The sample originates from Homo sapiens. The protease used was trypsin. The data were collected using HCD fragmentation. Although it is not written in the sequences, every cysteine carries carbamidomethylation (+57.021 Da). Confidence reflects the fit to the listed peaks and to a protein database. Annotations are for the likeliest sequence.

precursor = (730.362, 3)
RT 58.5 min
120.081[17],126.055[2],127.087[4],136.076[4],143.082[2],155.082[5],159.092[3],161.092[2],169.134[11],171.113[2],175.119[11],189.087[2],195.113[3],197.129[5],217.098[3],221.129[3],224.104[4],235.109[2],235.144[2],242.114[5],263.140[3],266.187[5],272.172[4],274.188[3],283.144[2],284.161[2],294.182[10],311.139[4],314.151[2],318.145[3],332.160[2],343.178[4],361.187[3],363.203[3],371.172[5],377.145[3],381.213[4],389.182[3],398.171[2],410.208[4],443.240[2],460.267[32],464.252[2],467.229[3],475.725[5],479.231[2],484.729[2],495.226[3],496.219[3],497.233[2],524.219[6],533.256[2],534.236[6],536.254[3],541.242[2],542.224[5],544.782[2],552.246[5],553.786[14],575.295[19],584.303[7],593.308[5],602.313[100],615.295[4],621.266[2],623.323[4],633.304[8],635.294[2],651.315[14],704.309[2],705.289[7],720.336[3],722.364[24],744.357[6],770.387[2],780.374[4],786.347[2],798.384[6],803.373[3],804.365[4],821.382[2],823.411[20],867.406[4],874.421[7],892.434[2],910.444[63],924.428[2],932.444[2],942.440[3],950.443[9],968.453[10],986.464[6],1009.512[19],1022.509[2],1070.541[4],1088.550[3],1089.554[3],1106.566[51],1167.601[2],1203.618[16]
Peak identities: Imm-F (120.081), a2 (127.087), Imm-Y (136.076), b2 (155.082), Imm-W (159.092), int(ST-CO) (161.092), int(PV-CO) (169.134), y1 (175.119), int(ST) (189.087), int(PP) (195.113), int(PV) (197.129), int(SF-H2O) (217.098), b3-H2O (224.104), int(SF) (235.109), int(YV-CO) (235.144), b3 (242.114), int(YV) (263.140), y2 (274.188), int(FY-CO) (283.144), int(PVS) (284.161), int(PPV) (294.182), int(FY) (311.139), int(PSF-H2O) (314.151), int(PSF) (332.160), a4 (361.187), b4-H2O (371.172), int(PPVS) (381.213), b4 (389.182), int(SFY) (398.171), int(FYV) (410.208), y3-NH3 (443.240), y3 (460.267), int(PSFY) (495.226), b5-H2O (534.236), y9-H2O^2 (544.782), b5 (552.246), y9^2 (553.786), y4 (575.295), y10-H2O^2 (593.308), y10^2 (602.313), a6 (623.323), b6-H2O (633.304), b6 (651.315), y5 (722.364), a7 (770.387), b7-H2O (780.374), b7 (798.384), y6 (823.411), b8-H2O (867.406), y7-H2O (892.434), y7 (910.444), b9-H2O (968.453), b9 (986.464), y8 (1009.512), y9-H2O (1088.550), y9-H2O M+1 (1089.554), y9 (1106.566), y10 (1203.618)
Leading candidate: GPSFYVFSTPPVSTFDWVR
Chance of being right: 0.99
Calculated monoisotopic mass: 2188.0629 Da
Protein match: Gamma-2-syntrophin (SNTG2, Q9NY99)
Location: 325-343